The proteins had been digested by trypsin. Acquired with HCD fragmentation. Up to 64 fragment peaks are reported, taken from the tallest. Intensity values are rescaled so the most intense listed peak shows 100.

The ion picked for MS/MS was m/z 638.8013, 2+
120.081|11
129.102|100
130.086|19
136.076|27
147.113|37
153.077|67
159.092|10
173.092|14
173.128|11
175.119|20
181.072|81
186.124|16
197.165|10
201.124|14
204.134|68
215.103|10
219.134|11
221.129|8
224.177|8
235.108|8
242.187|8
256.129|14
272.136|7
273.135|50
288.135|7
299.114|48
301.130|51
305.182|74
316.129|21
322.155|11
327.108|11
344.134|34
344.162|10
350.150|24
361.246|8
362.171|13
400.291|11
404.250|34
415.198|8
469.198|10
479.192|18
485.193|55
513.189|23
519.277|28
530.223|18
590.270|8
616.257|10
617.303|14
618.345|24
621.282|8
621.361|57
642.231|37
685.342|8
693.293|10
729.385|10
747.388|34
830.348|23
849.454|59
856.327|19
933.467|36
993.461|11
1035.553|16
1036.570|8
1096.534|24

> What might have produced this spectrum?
{"[+43.0058]-HYWEVDVTGK": "99%"}

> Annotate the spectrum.
mz,ion
129.102,y1-18
130.086,y1-17
136.076,Imm-Y
147.113,y1
153.077,a1
159.092,Imm-W
173.128,int VT-28
181.072,b1
186.124,y2-18
201.124,int VT
204.134,y2
215.103,int VD
288.135,int WE-28
305.182,y3
316.129,int WE
322.155,int YW-28
344.134,b2
350.150,int YW
404.250,y4
415.198,int WEV
479.192,int YWE
519.277,y5
530.223,int WEVD
618.345,y6
729.385,y7-18
747.388,y7
933.467,y8
1096.534,y9